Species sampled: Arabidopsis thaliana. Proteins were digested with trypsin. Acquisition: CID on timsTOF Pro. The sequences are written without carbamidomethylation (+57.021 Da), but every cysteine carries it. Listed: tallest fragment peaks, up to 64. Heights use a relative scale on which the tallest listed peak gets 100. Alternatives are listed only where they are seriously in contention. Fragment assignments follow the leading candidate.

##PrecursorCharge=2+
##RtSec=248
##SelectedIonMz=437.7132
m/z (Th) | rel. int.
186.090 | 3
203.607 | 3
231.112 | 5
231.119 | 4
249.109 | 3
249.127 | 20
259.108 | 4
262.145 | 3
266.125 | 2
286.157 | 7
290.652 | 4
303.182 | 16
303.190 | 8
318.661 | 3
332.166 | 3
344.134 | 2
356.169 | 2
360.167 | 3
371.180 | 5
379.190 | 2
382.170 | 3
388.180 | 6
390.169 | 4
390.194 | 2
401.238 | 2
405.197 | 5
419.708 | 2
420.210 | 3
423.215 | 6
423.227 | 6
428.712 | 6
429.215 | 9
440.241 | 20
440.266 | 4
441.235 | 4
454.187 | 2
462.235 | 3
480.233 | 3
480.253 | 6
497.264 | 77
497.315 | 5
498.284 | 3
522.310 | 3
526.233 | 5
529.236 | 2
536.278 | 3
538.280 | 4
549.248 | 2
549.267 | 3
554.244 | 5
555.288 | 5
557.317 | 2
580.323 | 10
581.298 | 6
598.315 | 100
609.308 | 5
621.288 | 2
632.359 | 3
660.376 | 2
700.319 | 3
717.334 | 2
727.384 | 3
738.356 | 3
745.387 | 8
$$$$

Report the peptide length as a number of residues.
Length: 7 residues.

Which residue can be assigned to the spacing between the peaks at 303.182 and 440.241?
gap=137.059; residue=histidine (H); residue mass=137.059

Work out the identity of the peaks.
249.13: a2, 259.11: b2-H2O, 286.16: y2-NH3, 290.65: y5-H2O^2+, 303.18: y2, 360.17: b3-H2O, 423.22: y3-NH3, 428.71: parent-H2O^2+, 440.24: y3, 480.23: y4-NH3, 497.26: y4, 554.24: b5-H2O, 581.30: y5-NH3, 598.32: y5, 700.32: b6, 727.38: y6-H2O, 745.39: y6

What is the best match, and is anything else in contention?
1. EFTGHQR 0.99